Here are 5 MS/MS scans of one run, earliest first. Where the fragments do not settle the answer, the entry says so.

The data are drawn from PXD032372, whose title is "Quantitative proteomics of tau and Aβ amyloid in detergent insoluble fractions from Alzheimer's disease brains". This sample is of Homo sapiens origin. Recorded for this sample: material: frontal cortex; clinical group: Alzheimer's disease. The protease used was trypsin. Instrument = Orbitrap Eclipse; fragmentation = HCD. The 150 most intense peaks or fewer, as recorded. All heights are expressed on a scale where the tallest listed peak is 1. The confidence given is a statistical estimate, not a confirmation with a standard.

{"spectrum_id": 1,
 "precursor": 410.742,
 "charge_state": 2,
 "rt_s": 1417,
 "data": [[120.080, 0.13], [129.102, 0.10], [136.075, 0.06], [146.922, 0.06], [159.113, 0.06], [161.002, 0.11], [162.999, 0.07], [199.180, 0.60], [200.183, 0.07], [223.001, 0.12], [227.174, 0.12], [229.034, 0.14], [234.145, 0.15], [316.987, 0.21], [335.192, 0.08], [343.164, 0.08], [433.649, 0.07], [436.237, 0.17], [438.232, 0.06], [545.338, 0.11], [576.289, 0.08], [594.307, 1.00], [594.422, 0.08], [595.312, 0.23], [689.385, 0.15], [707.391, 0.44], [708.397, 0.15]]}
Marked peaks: y2 +SK at 234.15, y3 +T at 335.19, y4 +T at 436.24, y6 +SA at 594.31, y7 +L at 707.39, b2 +IL at 227.17, y1-H2O at 129.10, y7-H2O at 689.39, a2 at 199.18, a2 M+1 at 200.18, y6 M+1 at 595.31, y7 M+1 at 708.40
Candidate: ILSATTSK - 99%
Molecular formula: C35H65N9O13; Explained intensity: 70%; Taxon: Homo sapiens

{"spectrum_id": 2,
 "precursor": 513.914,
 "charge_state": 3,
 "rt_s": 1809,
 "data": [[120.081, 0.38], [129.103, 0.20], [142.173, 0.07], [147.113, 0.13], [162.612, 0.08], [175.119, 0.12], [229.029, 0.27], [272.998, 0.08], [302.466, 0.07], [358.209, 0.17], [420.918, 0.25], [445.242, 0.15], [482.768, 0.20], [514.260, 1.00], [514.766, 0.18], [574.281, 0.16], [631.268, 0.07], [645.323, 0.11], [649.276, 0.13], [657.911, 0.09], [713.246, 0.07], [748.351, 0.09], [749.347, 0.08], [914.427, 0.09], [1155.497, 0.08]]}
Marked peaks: y1 +K at 147.11, y4 +PGG at 358.21, y5 +S at 445.24, y6 +E at 574.28, y7 +A at 645.32, b7 at 649.28, b8 +V at 748.35, y1-H2O at 129.10, b7-H2O at 631.27, immonium F at 120.08
Candidate: KDSGSSSVFAESPGGK - 90%
Molecular formula: C64H102N18O26; Explained intensity: 37%; Taxon: Homo sapiens

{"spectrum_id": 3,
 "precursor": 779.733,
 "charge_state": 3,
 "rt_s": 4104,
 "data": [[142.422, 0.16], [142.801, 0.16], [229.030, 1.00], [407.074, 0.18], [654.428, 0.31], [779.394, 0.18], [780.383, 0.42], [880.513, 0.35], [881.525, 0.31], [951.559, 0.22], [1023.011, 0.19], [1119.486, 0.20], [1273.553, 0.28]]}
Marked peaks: y6 at 654.43, y8 +PE at 880.51, y9 +A at 951.56, b11 at 1119.49, b13 +PG at 1273.55
Candidate: KGSSEESLGEDPGLAPEPLPTVK - 60% / another sequence or form - 40%

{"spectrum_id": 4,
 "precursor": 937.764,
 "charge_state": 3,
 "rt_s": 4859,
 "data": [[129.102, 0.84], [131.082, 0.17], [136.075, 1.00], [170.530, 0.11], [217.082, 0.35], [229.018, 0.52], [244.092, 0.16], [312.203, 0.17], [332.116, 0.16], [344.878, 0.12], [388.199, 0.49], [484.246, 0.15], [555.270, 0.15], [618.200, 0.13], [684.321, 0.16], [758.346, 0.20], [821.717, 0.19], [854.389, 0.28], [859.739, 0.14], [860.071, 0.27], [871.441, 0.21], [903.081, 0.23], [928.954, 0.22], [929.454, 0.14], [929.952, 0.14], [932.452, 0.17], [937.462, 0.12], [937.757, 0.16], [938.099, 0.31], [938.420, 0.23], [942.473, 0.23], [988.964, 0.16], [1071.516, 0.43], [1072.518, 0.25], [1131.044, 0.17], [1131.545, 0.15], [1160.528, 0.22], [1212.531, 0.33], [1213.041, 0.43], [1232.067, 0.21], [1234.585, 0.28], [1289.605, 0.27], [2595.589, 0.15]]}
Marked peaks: y22²⁺ at 1212.53, b4 at 388.20, b8 at 758.35, b9 +L at 871.44, b10 +A at 942.47, b11 +E at 1071.52, b12 +Y at 1234.59, b21²⁺ at 1131.04, b23²⁺ +SD at 1232.07, y2-H2O at 217.08, b9-NH3 at 854.39, b17-H2O²⁺ at 928.95, prec³⁺ at 937.76, int NE at 244.09, immonium Y at 136.08, b17-H2O²⁺ M+1 at 929.45, b17-H2O²⁺ M+2 at 929.95, prec³⁺ M+1 at 938.10, b11 M+1 at 1072.52, b21²⁺ M+1 at 1131.55, y22²⁺ M+1 at 1213.04
Candidate: KMGAPESGLAEYLFDKHTLGDSDNES - 90%
Molecular formula: C120H183N31O45S; Explained intensity: 56%; Taxon: Homo sapiens

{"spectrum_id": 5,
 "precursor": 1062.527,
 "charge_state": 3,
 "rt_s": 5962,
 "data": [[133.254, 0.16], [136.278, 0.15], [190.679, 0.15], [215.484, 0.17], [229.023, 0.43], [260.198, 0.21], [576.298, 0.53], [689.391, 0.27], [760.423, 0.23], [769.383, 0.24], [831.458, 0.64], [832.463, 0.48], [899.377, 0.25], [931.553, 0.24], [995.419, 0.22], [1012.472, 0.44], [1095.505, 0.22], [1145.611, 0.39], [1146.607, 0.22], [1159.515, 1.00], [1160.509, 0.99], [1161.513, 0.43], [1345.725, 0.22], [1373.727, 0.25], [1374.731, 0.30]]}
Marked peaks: y2 +LK at 260.20, y5 +SND at 576.30, y6 +I at 689.39, y7 +A at 760.42, y8 +A at 831.46, y11 +SQV at 1145.61, y13 +DL at 1373.73, b9 at 899.38, b10 +L at 1012.47, b11 +M[Oxidation] at 1159.52, b11-CH4SO at 1095.51, y8 M+1 at 832.46, y11 M+1 at 1146.61, b11 M+1 at 1160.51, b11 M+2 at 1161.51, y13 M+1 at 1374.73
Candidate: RSYSSSSGSLM[Oxidation]PSLENLDLSQVAAISNDLK - 90%
Molecular formula: C133H221N37O51S; Explained intensity: 78%; Taxon: Homo sapiens